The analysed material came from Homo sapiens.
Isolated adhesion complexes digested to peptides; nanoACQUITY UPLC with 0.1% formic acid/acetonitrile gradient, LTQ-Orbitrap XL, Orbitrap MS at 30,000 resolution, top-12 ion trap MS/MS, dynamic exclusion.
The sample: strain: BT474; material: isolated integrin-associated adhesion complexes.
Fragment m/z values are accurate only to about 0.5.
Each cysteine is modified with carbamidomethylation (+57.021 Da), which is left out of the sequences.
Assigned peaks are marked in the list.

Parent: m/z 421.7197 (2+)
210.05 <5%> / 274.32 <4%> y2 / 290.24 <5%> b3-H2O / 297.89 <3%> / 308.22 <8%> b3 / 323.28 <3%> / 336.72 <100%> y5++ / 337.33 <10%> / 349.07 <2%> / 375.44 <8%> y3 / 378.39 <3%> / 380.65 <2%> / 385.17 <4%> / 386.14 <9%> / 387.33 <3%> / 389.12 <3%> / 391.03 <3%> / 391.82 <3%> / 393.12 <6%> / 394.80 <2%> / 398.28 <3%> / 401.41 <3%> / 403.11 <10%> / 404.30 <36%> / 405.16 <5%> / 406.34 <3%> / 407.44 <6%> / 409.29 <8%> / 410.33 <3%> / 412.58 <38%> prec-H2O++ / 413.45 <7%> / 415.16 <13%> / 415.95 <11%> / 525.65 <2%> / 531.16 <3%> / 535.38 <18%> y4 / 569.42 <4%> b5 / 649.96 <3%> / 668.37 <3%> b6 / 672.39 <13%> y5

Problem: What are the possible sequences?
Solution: AVHCTVR (confidence 99%)

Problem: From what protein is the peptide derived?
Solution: Large ribosomal subunit protein uL5 (RPL11, P62913), residues 69 to 75.

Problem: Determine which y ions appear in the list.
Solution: y2, y3, y4 and y5.

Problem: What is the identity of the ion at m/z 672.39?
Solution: Ion: y5. m/z: 672.39. Corresponds to the last 5 residues (HCTVR), charge 1+.